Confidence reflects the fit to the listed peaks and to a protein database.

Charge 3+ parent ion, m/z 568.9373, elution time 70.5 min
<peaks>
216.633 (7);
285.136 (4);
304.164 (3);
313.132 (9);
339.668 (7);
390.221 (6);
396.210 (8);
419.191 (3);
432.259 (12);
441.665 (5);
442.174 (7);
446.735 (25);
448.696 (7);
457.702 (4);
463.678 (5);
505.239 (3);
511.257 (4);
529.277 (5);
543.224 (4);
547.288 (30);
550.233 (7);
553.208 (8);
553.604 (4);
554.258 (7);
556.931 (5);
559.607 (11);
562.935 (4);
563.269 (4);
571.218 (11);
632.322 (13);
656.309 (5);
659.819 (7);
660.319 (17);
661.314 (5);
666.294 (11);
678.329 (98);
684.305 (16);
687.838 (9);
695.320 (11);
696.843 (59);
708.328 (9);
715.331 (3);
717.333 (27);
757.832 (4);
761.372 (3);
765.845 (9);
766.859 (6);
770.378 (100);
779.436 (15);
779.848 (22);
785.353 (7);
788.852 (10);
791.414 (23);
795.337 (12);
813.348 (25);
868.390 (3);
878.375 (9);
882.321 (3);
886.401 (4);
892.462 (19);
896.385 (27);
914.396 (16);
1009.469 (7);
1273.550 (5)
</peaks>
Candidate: [Formyl]-HFEELETIMDREK (moderate, 75%)
Measured neutral mass: 1703.790 Da
Peak identities: y3 432.259; y3++ 216.633; y4 547.288; y5 678.329; y5++ 339.668; y6 791.414; y6++ 396.210; y7 892.462; y7++ 446.735; y8++ 511.257; y10++ 632.322; y11++ 696.843; y12++ 770.378; b2 313.132; b3 442.174; b4 571.218; b5 684.305; b6 813.348; b7 914.396; b7++ 457.702; b10 1273.550; b11++ 715.331; b12++ 779.848; y4-H2O 529.277; y5-H2O 660.319; y11-H2O++ 687.838; y12-H2O++ 761.372; b4-H2O 553.208; b5-H2O 666.294; b6-H2O 795.337; b7-H2O 896.385; b7-H2O++ 448.696; b8-H2O 1009.469; b8-H2O++ 505.239; a2 285.136; a4 543.224; a5 656.309; a6 785.353; a7 886.401; parent-H2O+++ 562.935; parent-NH3+++ 563.269

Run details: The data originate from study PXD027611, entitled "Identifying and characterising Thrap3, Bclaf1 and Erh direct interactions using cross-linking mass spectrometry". The sample material stems from Mus musculus. Sample conditions: strain: mouse embryonic stem cells; material: nuclear extract; treatment: DSSO cross-linking; extract: anti-ARID1A immunoprecipitation, high-pH reversed-phase fractionated. Digestion of the proteins employed trypsin. MS2 spectra: CID, acquired on Orbitrap Fusion Lumos.